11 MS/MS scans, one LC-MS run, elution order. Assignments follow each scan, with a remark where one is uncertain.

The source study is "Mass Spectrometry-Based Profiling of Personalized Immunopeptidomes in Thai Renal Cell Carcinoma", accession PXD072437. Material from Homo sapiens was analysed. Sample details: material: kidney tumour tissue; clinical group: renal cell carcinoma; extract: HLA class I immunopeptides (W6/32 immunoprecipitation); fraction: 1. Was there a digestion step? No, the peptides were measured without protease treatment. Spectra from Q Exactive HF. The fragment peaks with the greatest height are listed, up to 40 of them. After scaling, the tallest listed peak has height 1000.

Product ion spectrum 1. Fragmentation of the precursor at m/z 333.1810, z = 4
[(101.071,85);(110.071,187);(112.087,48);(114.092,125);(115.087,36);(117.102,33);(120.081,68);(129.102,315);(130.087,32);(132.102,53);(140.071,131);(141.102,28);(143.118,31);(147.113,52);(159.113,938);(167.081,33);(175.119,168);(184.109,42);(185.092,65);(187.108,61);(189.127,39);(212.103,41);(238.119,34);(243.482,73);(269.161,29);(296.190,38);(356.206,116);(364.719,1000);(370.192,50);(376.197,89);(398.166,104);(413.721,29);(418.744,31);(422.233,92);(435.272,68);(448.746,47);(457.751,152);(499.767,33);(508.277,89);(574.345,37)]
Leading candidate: SVQTADHRFLR
P(correct): 99%
Labelled peaks:
- y1 +R, 175.12
- y3 +FL, 435.27
- y4^2+ +R, 296.19
- y5^2+ +H, 364.72
- y5^3+, 243.48
- y6^2+ +D, 422.23
- y7^2+ +A, 457.75
- y8^2+ +T, 508.28
- b2 +SV, 187.11
- y4-NH3, 574.35
- y5-NH3^2+, 356.21
- y6-NH3^2+, 413.72
- y7-H2O^2+, 448.75
- y8-NH3^2+, 499.77
- a2, 159.11
- immonium Q, 101.07
- immonium H, 110.07
- immonium R-NH3, 112.09
- immonium F, 120.08

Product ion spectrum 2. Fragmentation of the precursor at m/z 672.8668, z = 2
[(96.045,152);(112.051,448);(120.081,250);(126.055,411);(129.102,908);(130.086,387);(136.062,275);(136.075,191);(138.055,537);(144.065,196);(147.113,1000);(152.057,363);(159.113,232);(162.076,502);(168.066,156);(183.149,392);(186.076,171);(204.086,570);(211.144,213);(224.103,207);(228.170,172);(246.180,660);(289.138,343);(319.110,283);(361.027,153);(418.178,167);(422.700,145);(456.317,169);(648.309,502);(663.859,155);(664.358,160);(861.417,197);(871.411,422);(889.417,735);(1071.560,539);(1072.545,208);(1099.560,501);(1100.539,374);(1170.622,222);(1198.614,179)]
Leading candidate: RTFNEPGSPIVK
P(correct): 90%
Labelled peaks:
- y1 +K, 147.11
- y2 +V, 246.18
- y4 +PI, 456.32
- b5, 648.31
- b8 +PGS, 889.42
- b10 +PI, 1099.56
- b11 +V, 1198.61
- y1-H2O, 129.10
- y1-NH3, 130.09
- y2-H2O, 228.17
- y11-H2O, 1170.62
- b8-H2O, 871.41
- a8, 861.42
- a10, 1071.56
- precursor-H2O^2+, 663.86
- precursor-NH3^2+, 664.36
- immonium F, 120.08

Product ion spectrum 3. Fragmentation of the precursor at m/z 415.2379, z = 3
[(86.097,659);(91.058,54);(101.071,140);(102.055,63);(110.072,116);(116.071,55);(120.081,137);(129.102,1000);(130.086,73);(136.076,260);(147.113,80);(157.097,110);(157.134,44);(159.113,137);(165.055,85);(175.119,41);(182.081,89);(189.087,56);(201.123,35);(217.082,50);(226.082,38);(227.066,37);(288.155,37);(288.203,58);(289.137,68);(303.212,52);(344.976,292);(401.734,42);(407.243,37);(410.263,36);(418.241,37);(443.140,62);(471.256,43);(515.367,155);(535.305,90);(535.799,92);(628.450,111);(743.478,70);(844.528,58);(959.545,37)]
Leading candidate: GVQDTDLVLRK
P(correct): 99%
Labelled peaks:
- y1 +K, 147.11
- y2 +R, 303.21
- y4 +VL, 515.37
- y5 +L, 628.45
- y6 +D, 743.48
- y7 +T, 844.53
- y8 +D, 959.55
- b2 +GV, 157.10
- y1-NH3, 130.09
- y9-H2O^2+, 535.31
- y9-NH3^2+, 535.80
- a2, 129.10
- DT-CO internal, 189.09
- DT internal, 217.08
- immonium L/I, 86.10
- immonium Q, 101.07

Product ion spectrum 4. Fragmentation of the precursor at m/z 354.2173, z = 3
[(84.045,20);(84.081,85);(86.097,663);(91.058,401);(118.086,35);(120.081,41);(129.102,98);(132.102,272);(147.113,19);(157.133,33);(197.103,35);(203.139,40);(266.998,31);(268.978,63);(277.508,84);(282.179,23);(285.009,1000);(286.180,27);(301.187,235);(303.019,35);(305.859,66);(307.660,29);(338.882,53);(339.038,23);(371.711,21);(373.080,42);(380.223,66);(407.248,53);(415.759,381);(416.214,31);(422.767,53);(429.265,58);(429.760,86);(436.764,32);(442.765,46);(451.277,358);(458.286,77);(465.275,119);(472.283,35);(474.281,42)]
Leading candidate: GRFGRKGVAI
P(correct): 90%
Labelled peaks:
- y1 +I, 132.10
- y2 +A, 203.14
- b7^2+, 380.22
- b8^2+ +V, 429.76
- b9^2+ +A, 465.28
- b2-NH3, 197.10
- b7-NH3^2+, 371.71
- immonium K-NH3, 84.08
- immonium L/I, 86.10
- immonium F, 120.08

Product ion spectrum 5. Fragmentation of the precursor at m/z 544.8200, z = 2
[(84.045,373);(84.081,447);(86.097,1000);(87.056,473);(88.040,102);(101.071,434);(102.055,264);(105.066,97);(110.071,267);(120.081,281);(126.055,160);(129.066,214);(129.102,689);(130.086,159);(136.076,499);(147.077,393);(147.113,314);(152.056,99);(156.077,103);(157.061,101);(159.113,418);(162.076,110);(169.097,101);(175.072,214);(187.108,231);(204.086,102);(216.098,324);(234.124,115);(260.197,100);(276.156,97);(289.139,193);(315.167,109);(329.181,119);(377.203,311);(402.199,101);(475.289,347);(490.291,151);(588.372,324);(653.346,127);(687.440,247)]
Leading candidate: VSSQVISQLK
P(correct): 99%
Labelled peaks:
- y1 +K, 147.11
- y2 +L, 260.20
- y4 +SQ, 475.29
- y5 +I, 588.37
- y6 +V, 687.44
- b2 +VS, 187.11
- b4 +SQ, 402.20
- y1-H2O, 129.10
- y1-NH3, 130.09
- b2-H2O, 169.10
- a2, 159.11
- SQV internal, 315.17
- ISQ internal, 329.18
- immonium Q-NH3, 84.05
- immonium K-NH3, 84.08
- immonium L/I, 86.10
- immonium Q, 101.07

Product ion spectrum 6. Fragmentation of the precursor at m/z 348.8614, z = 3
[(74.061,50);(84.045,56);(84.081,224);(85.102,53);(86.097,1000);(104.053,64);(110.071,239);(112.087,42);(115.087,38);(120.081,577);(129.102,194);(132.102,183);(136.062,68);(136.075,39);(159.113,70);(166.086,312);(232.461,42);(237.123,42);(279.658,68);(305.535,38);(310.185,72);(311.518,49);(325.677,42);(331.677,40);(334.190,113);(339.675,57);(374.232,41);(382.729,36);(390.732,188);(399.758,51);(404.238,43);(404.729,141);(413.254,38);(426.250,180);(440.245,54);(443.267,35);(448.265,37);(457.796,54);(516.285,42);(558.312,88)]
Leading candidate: SRTGRHLAF
P(correct): 85%
Lower-ranked matches: none of these (15%)
Labelled peaks:
- y1 +F, 166.09
- y2 +A, 237.12
- b5, 558.31
- b5^2+, 279.66
- b7^2+ +HL, 404.73
- b8^2+ +A, 440.25
- b6-NH3^2+, 339.68
- immonium T, 74.06
- immonium L/I, 86.10
- immonium H, 110.07
- immonium R-NH3, 112.09
- immonium F, 120.08

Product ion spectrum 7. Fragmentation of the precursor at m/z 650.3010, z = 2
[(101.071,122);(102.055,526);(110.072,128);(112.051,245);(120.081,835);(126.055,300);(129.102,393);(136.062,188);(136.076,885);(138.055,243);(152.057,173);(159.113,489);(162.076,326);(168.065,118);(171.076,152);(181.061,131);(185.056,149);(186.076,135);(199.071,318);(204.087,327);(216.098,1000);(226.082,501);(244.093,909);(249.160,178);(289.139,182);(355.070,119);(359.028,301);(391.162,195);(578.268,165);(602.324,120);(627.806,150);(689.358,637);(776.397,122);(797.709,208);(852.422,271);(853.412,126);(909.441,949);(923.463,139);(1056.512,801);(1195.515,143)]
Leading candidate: NEFGYSNRVVD
P(correct): 99%
Labelled peaks:
- y5, 602.32
- y6 +S, 689.36
- y7 +Y, 852.42
- y8 +G, 909.44
- y9 +F, 1056.51
- b2 +NE, 244.09
- b3 +F, 391.16
- b2-H2O, 226.08
- a2, 216.10
- immonium E, 102.06
- immonium F, 120.08
- immonium Y, 136.08

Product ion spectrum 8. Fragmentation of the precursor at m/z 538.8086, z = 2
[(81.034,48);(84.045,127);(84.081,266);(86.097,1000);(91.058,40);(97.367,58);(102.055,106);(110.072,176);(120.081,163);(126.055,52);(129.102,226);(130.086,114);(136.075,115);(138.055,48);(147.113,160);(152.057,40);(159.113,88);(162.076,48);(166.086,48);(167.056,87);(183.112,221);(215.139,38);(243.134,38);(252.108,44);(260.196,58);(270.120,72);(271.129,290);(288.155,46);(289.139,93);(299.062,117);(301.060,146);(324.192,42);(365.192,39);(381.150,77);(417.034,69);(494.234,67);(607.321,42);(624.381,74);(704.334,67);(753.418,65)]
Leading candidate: (pyro)-QVIENHILK
P(correct): 99%
Labelled peaks:
- y1 +K, 147.11
- y2 +L, 260.20
- y5 +NHI, 624.38
- y6 +E, 753.42
- b3 +(pyro)-QVI, 324.19
- b6 +ENH, 704.33
- y1-H2O, 129.10
- y1-NH3, 130.09
- a1, 84.05
- a2, 183.11
- IE-CO internal, 215.14
- IE internal, 243.13
- NH internal, 252.11
- NHI internal, 365.19
- ENH internal, 381.15
- IENH internal, 494.23
- immonium K-NH3, 84.08
- immonium L/I, 86.10
- immonium E, 102.06
- immonium H, 110.07

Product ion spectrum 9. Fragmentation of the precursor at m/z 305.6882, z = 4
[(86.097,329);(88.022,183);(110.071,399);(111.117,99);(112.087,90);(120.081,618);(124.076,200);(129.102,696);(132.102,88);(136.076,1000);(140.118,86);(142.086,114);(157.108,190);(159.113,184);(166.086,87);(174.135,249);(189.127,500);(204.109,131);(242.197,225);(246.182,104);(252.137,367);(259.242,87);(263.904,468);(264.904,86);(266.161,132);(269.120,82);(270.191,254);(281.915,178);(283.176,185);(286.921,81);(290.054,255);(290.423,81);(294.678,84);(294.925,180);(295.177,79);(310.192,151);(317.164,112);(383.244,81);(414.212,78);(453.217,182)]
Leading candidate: RIYKYIHKV
P(correct): 90%
Labelled peaks:
- y2 +KV, 246.18
- y3 +H, 383.24
- b2 +RI, 270.19
- a2, 242.20
- YIH internal, 414.21
- immonium L/I, 86.10
- immonium H, 110.07
- immonium R-NH3, 112.09
- immonium Y, 136.08

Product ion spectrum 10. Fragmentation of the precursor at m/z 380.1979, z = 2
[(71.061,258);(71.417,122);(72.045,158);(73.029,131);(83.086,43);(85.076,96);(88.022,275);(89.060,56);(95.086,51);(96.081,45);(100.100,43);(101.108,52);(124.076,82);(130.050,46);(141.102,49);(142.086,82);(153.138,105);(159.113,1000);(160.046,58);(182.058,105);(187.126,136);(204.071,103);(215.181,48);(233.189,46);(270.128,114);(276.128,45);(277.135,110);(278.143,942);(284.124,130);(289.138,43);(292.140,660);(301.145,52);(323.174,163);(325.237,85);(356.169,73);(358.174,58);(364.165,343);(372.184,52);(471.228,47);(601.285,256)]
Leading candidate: none found

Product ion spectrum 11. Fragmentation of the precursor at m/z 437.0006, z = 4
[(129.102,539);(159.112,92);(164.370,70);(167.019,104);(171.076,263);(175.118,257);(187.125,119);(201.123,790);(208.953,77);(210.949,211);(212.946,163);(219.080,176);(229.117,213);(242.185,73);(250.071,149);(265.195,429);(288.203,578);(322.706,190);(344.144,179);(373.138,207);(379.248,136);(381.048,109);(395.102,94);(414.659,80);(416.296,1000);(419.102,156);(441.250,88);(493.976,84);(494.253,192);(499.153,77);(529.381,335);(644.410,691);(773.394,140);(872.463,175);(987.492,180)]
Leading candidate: unknown